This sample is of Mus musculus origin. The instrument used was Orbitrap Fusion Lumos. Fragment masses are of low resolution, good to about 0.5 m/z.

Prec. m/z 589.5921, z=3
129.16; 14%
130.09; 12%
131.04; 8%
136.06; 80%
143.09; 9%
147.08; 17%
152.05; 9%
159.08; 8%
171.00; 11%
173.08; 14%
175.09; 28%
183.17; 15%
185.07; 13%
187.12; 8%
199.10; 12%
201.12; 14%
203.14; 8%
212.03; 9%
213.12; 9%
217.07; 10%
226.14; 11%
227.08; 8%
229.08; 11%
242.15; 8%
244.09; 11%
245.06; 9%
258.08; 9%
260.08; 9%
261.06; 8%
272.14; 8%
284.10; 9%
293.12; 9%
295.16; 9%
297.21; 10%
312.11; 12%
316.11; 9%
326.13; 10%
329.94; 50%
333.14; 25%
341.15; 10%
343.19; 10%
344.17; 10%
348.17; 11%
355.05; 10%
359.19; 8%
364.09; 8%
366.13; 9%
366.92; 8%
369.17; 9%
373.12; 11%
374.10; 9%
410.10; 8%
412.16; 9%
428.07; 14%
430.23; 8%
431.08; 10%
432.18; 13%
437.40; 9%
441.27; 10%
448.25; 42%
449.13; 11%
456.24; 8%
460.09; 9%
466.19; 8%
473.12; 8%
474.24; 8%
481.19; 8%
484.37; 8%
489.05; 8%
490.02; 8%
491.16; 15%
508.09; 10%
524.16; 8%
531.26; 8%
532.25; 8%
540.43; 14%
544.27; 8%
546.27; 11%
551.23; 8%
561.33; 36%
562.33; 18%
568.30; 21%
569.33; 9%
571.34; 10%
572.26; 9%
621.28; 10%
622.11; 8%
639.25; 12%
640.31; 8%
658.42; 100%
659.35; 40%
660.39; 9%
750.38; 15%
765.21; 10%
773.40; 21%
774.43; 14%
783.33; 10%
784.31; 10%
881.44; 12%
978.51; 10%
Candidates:
* DSAS[+79.9663]PGAASGLDPLDSAR: 70%
* DS[+79.9663]ASPGAASGLDPLDSAR: 20%
* DSASPGAAS[+79.9663]GLDPLDSAR: 10%
Measured neutral mass: 1765.754 Da
Labelled peaks (best match): {"y_1 or a_2": 175.09, "b_2-H2O": 185.07, "b_2": 203.14, "y_6(2+)": 329.94, "y_3": 333.14, "b_4-H3PO4": 343.19, "y_4-H2O": 430.23, "b_10(2+) or b_4": 441.27, "y_4": 448.25, "y_4 13C": 449.13, "y_5-NH3": 544.27, "y_11(2+)": 551.23, "y_5": 561.33, "y_5 13C": 562.33, "b_7-H3PO4": 568.30, "b_7-H3PO4 13C": 569.33, "b_8-H3PO4": 639.25, "y_6": 658.42, "y_6 13C": 659.35, "y_7": 773.40, "b_10-H3PO4 or y_16(2+)": 783.33}